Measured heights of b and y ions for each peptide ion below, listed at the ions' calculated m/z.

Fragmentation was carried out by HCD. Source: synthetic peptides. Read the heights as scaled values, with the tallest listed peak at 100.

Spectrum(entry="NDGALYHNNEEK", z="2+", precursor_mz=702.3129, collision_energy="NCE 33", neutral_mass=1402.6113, peaks=[(1257.513,22,"b11"),(1174.549,26,"y10"),(1128.470,21,"b10"),(1117.527,11,"y9"),(1046.490,60,"y8"),(999.428,11,"b9"),(933.406,98,"y7"),(885.385,12,"b8"),(771.342,37,"b7"),(770.343,83,"y6"),(645.291,18,"y11^2+"),(634.283,13,"b6"),(633.284,55,"y5"),(587.778,78,"y10^2+"),(559.267,6,"y9^2+"),(523.749,13,"y8^2+"),(519.241,15,"y4"),(471.220,18,"b5"),(467.207,16,"y7^2+"),(405.198,10,"y3"),(386.175,5,"b7^2+"),(385.675,6,"y6^2+"),(358.136,87,"b4"),(287.099,84,"b3"),(276.155,26,"y2"),(230.077,100,"b2"),(147.113,44,"y1")])

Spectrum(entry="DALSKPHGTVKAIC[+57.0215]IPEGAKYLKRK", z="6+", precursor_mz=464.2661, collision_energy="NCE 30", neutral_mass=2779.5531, peaks=[(963.610,3,"y8"),(823.974,2,"y14^2+"),(756.100,6,"y20^3+"),(739.893,3,"b14^2+"),(731.914,6,"y12^2+"),(707.456,10,"y5"),(678.063,4,"y18^3+"),(659.878,2,"b13^2+"),(651.898,5,"y11^2+"),(603.336,2,"b12^2+"),(595.356,100,"y10^2+"),(567.817,12,"b11^2+"),(546.830,14,"y9^2+"),(544.393,6,"y4"),(493.598,10,"b14^3+"),(488.278,2,"y12^3+"),(482.309,28,"y8^2+"),(440.254,3,"b13^3+"),(431.309,3,"y3"),(418.279,5,"y6^2+"),(397.240,24,"y10^3+"),(387.187,1,"b4"),(378.880,2,"b11^3+"),(354.232,5,"y5^2+"),(321.875,9,"y8^3+"),(303.214,3,"y2"),(300.155,2,"b3"),(187.071,23,"b2"),(147.113,2,"y1")])

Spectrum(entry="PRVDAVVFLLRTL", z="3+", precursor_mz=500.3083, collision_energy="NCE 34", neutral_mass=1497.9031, peaks=[(997.583,1,"b9"),(884.499,14,"b8"),(861.556,14,"y7"),(762.487,78,"y6"),(737.430,46,"b7"),(638.362,100,"b6"),(633.888,3,"b11^2+"),(615.419,61,"y5"),(539.294,59,"b5"),(502.335,76,"y4"),(468.257,17,"b4"),(389.251,16,"y3"),(381.747,2,"y6^2+"),(369.219,1,"b7^2+"),(319.685,2,"b6^2+"),(308.213,2,"y5^2+"),(270.150,3,"b5^2+"),(254.161,2,"b2"),(234.632,3,"b4^2+"),(132.102,2,"y1")])

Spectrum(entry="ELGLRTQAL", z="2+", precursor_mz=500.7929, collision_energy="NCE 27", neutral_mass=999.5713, peaks=[(871.536,3,"y8"),(869.484,14,"b8"),(798.447,15,"b7"),(758.452,100,"y7"),(701.430,7,"y6"),(670.388,4,"b6"),(588.346,21,"y5"),(569.341,4,"b5"),(436.272,5,"y8^2+"),(435.246,6,"b8^2+"),(432.245,3,"y4"),(413.239,1,"b4"),(399.727,3,"b7^2+"),(379.730,3,"y7^2+"),(331.198,2,"y3"),(300.155,3,"b3"),(243.134,19,"b2"),(203.139,38,"y2"),(132.102,47,"y1")])

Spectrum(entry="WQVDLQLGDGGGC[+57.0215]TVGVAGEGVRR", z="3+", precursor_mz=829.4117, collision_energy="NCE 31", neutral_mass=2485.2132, peaks=[(1586.727,3,"b15"),(1156.558,2,"b23^2+"),(1150.574,7,"y23^2+"),(1086.545,78,"y22^2+"),(1037.011,43,"y21^2+"),(979.497,45,"y20^2+"),(922.955,29,"y19^2+"),(900.501,3,"y9"),(883.467,9,"b7"),(858.926,52,"y18^2+"),(802.384,58,"y17^2+"),(773.873,10,"y16^2+"),(770.383,2,"b6"),(744.411,2,"y7"),(716.360,100,"y15^2+"),(687.849,3,"y14^2+"),(659.338,2,"y13^2+"),(642.325,3,"b5"),(529.241,4,"b4"),(500.288,2,"y10^2+"),(487.310,5,"y4"),(450.754,4,"y9^2+"),(414.214,6,"b3"),(372.709,2,"y7^2+"),(315.145,44,"b2"),(244.159,3,"y4^2+"),(175.119,11,"y1")])

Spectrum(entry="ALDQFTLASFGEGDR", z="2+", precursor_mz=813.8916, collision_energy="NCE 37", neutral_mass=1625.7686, peaks=[(1442.655,10,"y13"),(1327.628,8,"y12"),(1199.569,47,"y11"),(1052.501,92,"y10"),(951.453,57,"y9"),(838.369,100,"y8"),(767.332,71,"y7"),(680.300,27,"y6"),(676.330,3,"b6"),(575.282,4,"b5"),(533.231,28,"y5"),(476.210,6,"y4"),(428.214,10,"b4"),(347.167,38,"y3"),(300.155,27,"b3"),(290.146,2,"y2"),(185.128,52,"b2"),(175.119,52,"y1")])